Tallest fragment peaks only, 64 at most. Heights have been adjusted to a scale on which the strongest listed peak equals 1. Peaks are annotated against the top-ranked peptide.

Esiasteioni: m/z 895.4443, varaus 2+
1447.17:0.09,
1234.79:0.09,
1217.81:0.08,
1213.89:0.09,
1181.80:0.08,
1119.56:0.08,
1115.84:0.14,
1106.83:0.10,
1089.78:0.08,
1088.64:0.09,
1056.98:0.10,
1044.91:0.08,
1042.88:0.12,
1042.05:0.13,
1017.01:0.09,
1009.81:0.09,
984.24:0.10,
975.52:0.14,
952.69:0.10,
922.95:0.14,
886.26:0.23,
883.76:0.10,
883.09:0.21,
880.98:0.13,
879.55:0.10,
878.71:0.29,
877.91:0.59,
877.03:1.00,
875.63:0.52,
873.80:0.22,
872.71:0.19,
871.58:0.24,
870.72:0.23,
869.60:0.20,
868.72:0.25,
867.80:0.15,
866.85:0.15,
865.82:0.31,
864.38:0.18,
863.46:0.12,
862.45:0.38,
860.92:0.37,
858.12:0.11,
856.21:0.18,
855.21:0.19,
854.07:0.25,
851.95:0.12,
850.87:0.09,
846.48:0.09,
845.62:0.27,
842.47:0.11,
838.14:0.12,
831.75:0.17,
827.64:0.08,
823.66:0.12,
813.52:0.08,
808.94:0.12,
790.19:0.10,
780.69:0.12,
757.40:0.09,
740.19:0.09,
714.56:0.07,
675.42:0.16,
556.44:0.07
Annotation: 831.75 is b7 or y8, 675.42 is y6, 1115.84 is b10, 780.69 is y14^2, 1106.83 is y10, 1234.79 is y11, 813.52 is b7-18 or y8-18, 1217.81 is y11-17, 556.44 is b5
Proposed peptides:
1. TELLVQM[+15.9949]QGVGNNDQK (90%)
Precursor mass error: +3.6 ppm
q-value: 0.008
Residues the ladder does not order: T1-E2, L3-V5, M7-V10, G11-K16

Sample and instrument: The sample was sourced from Selaginella moellendorffii. Sample conditions: run type: fraction series; material: green tissue; extract: native protein extract, size exclusion chromatography; fraction: SEC fraction 04. Proteins were subjected to digestion with trypsin. Instrument | Orbitrap Fusion Lumos. Fragments were measured at unit resolution, so match them within 0.5 m/z.